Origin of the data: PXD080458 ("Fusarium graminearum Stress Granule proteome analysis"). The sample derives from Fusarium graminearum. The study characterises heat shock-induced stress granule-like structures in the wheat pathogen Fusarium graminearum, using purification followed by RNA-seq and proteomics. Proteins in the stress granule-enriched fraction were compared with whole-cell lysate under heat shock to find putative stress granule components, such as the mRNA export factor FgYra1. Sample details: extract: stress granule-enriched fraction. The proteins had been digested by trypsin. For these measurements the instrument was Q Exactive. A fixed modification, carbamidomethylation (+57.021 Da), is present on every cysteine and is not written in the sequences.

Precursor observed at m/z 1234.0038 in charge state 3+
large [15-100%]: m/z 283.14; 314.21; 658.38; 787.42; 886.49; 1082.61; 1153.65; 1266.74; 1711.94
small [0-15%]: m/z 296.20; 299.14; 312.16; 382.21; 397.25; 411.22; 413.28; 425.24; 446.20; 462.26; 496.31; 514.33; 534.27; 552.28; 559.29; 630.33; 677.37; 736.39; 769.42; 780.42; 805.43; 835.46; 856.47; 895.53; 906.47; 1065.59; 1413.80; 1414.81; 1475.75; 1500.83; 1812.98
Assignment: TVLVTPGQVSTPLFYGVQTPNSFIAPVVEPVDVTK
Match confidence: 0.90
Modified residues: none; Formula: C172H271N39O51; Mass error: +2.3 ppm; Share of listed intensity explained: 87%; Bond coverage: 15 of 34; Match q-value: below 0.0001; Taxon: Gibberella zeae; Order not fixed by the main ion series: T1-L3, P6-V9, S10-Q18, P20-N21, P26-V27, P30-V31, D32-K35
Interpreted peaks:
1082.61: y(10)+
658.38: y(6)+
1153.65: y(11)+
1711.94: y(16)+
314.21: b(3)+
787.42: y(7)+
1266.74: y(12)+
886.49: y(8)+
283.14: int PGQ
413.28: b(4)+
382.21: int PGQV
514.33: b(5)+
299.14: int PNS
769.42: y(7)-H2O+
630.33: int PNSFIA
1812.98: y(17)+
895.53: b(9)+
446.20: int PNSF
312.16: int PVD
296.20: b(3)-H2O+
677.37: int PLFYGV
1500.83: y(14)+
1065.59: b(11)-H2O+
496.31: b(5)-H2O+
462.26: y(4)+
856.47: y(16)++
425.24: int PVVE
559.29: int PNSFI
411.22: int PVDV
1413.80: y(13)+